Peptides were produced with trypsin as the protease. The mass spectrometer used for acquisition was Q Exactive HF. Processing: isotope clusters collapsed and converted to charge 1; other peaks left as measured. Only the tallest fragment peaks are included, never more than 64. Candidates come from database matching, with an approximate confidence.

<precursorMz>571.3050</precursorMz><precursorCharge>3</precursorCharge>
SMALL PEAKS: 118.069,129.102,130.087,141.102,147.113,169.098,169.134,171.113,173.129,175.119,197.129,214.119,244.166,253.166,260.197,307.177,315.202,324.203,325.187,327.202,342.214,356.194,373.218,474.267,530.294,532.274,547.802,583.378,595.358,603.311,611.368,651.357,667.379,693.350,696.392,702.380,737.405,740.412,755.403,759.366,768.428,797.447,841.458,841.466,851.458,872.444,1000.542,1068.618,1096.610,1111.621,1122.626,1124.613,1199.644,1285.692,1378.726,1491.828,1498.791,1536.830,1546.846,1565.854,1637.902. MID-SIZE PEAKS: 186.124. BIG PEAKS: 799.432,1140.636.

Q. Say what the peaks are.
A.
- y1, 147.113
- y2, 244.166
- y3, 315.202
- y5, 530.294
- y7, 759.366
- y8, 872.444
- y9, 1000.542
- y11, 1199.644
- y13++, 693.350
- y14, 1498.791
- y15++, 799.432
- b2, 214.119
- b3, 327.202
- y1-H2O, 129.102
- y1-NH3, 130.087
- a2, 186.124

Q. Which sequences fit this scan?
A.
1. NVLGEAQKLNDSQAPK (99%)

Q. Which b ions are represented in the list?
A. b2 and b3.

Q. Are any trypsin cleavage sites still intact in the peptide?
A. Cleavage did not occur after K8; the total is 1.

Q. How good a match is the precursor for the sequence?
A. The expected m/z is 571.3040, making the error +1.8 ppm.

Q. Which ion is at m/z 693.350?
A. It is y13++ at m/z 693.350: the last 13 residues (GEAQKLNDSQAPK), charge 2+.